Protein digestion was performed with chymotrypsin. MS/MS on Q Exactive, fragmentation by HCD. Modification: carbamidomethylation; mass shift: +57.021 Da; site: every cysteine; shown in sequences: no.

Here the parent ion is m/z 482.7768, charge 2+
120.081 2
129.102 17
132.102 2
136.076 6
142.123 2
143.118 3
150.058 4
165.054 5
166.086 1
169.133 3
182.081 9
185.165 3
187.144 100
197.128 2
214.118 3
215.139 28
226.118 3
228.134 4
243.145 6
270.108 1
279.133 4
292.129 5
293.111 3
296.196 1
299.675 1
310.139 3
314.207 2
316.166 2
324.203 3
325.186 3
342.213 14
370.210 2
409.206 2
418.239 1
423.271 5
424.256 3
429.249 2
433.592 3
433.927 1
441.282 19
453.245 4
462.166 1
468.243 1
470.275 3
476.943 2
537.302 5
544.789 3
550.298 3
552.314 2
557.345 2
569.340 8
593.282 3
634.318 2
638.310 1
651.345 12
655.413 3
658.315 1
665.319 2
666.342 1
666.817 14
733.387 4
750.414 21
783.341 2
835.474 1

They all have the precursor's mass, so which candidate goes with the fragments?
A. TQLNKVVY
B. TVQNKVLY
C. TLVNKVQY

C. Matched b and y ions per candidate: 1 for A, 1 for B and 9 for C.

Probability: 99%
What each peak is:
136.076	immonium Y
182.081	y1+
187.144	a2+
197.128	b2-H2O+
214.118	VN internal
215.139	b2+
228.134	VQ internal
243.145	NK internal
292.129	y2-H2O+
293.111	y2-NH3+
296.196	b3-H2O+
310.139	y2+
314.207	b3+
342.213	VNK internal
409.206	y3+
441.282	VNKV internal
470.275	NKVQ internal
537.302	y4+
634.318	y5-NH3+
651.345	y5+
655.413	b6+
733.387	y6-NH3+
750.414	y6+